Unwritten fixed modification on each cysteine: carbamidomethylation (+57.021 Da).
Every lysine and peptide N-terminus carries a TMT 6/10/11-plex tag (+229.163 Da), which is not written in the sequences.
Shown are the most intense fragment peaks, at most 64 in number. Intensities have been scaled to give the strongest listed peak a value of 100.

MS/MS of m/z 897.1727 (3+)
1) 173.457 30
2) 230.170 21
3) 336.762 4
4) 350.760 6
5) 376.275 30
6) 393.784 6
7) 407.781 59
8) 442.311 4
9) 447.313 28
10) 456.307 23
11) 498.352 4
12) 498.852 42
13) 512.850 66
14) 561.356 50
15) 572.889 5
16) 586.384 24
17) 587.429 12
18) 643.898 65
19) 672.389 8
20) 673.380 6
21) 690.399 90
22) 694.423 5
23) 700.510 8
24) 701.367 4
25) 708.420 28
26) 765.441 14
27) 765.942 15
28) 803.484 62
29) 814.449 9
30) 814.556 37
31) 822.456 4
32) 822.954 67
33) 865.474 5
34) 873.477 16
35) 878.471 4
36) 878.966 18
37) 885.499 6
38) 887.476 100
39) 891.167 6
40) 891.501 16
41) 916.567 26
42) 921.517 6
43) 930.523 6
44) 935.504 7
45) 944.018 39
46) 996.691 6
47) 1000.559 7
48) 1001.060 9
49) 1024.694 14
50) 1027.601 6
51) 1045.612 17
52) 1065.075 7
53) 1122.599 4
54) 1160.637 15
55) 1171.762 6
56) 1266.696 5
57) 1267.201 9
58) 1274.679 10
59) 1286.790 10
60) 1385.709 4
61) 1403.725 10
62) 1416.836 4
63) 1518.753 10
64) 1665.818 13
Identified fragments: y1 at 376.275, y2 at 447.313, y3 at 561.356, y4 at 690.399, y5 at 803.484, y6 at 916.567, y7 at 1045.612, y8 at 1160.637, y9 at 1274.679, y10 at 1403.725, y11 at 1518.753, y12 at 1665.818, b1 at 587.429, b2 at 700.510, b2^2 at 350.760, b3 at 814.556, b3^2 at 407.781, b4^2 at 456.307, b5 at 1024.694, b5^2 at 512.850, b6 at 1171.762, b6^2 at 586.384, b7 at 1286.790, b7^2 at 643.898, b8^2 at 708.420, b9^2 at 765.441, b10^2 at 822.954, b11^2 at 887.476, b12^2 at 944.018, b13^2 at 1000.559, b14^2 at 1065.075, y4-18 at 672.389, y7-18 at 1027.601, y10-18 at 1385.709, b11-18^2 at 878.471, b11-17^2 at 878.966, b12-17^2 at 935.504, a5 at 996.691, parent-18^3 at 891.167, parent-17^3 at 891.501, whole tag at 230.170, b9^2+i at 765.942, b13^2+i at 1001.060
Possible peptides:
- KINPIFDENDELIENAK (confidence 99%)
Mass error: +0.7 ppm
Intensity explained: 85%
Taxon: Homo sapiens
Neutral mass: 2688.496 Da
Order taken from the database: none

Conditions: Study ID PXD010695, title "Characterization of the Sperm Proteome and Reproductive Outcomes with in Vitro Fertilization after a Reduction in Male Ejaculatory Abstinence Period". The biological source of the sample is Homo sapiens. Conditions of this sample: material: sperm from semen; clinical group: normal. Proteins were cut into peptides with trypsin. MS/MS on Orbitrap Fusion, fragmentation by HCD.